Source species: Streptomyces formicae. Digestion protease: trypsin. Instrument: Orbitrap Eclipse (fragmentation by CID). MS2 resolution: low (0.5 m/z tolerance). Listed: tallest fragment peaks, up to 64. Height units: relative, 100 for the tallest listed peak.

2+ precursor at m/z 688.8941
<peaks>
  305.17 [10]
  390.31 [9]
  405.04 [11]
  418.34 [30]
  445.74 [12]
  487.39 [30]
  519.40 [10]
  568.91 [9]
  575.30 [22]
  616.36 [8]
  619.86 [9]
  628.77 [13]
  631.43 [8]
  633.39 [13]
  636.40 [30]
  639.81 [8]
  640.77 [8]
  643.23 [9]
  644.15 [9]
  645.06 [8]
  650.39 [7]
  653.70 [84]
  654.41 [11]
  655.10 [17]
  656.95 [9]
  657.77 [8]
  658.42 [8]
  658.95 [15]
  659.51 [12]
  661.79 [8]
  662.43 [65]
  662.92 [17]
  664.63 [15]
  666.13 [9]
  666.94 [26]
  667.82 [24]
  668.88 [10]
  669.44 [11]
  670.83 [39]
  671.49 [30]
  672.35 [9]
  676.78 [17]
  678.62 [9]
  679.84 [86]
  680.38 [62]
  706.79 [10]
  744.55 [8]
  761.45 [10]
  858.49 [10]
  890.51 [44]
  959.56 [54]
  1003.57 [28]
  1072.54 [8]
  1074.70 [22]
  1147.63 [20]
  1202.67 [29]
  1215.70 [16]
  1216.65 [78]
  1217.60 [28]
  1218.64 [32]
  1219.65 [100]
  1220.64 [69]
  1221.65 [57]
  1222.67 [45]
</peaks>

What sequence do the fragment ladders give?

The 2+ precursor ion, m/z 688.8941, has neutral mass 1375.774 Da.

y ladder as read from the C-terminus, with water plus a proton (19.018) as the base:
y? 487.39: +468.37 = a gap that this step does not resolve
y? 858.49: +371.10 = a gap that this step does not resolve
y? 959.56: +101.07 = T
Gap from the last y ion to MH+: 417.22 = L/I with the terminal +304.21

b ladder, starting at 1.007 for a proton, read from the N-terminus:
b1 418.34: +417.33 = L/I with the terminal +304.21
b2 519.40: +101.06 = T
b3 633.39: +113.99 = N
b4 761.45: +128.06 = Q
b5 890.51: +129.06 = E
b6 1003.57: +113.06 = L/I
b7 1074.70: +71.13 = A
b8 1202.67: +127.97 = Q
Delta mass, final b ion to full peptide (MH+ minus water): 156.10 = R

The peptide that matches is [+304.2071]-LTNQELAQR, with a calculated mass of 1375.774 Da. The steps do not tell L from I, so the letters chosen there are not shown by the ladders.

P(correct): 99%
Fragment ions:
390.31: a1
418.34: b1
487.39: y4
519.40: b2
616.36: y5 or b3-NH3
633.39: b3
679.84: parent-H2O++
761.45: b4
858.49: y7
890.51: b5
959.56: y8
1003.57: b6
1074.70: b7
1202.67: b8